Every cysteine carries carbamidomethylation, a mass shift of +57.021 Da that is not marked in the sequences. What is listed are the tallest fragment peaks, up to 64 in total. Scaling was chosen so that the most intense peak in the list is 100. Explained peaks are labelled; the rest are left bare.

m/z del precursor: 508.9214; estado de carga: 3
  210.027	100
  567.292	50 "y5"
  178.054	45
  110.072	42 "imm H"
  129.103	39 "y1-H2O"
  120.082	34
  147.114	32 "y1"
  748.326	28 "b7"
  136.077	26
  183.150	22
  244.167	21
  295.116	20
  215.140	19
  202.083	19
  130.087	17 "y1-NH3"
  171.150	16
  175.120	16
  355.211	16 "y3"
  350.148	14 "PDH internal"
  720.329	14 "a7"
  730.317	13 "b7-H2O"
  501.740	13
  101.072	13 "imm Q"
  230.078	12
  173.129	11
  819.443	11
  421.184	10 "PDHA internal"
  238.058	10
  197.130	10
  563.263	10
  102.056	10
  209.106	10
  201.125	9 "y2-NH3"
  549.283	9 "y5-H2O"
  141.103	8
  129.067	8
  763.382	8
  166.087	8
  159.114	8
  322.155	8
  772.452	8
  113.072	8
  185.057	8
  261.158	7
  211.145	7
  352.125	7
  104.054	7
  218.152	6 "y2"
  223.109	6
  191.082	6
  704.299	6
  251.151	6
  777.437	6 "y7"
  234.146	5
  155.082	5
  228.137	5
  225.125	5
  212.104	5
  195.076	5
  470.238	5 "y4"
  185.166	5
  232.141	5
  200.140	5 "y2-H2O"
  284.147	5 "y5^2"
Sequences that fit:
* DNLQPGTPIPDHAK plus a sodium ion in place of a proton (+21.982 Da), site not determined | uncertain, 40%
* none of these | uncertain, 60%
Neutral mass: 1523.742 Da

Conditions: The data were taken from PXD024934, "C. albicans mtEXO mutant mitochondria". The sample was sourced from Candida albicans. Experimental condition: material: isolated mitochondria; extract: FASP trypsin digest. Cleavage enzyme: trypsin. The instrument in this experiment was LTQ Orbitrap Elite; ions were fragmented by HCD.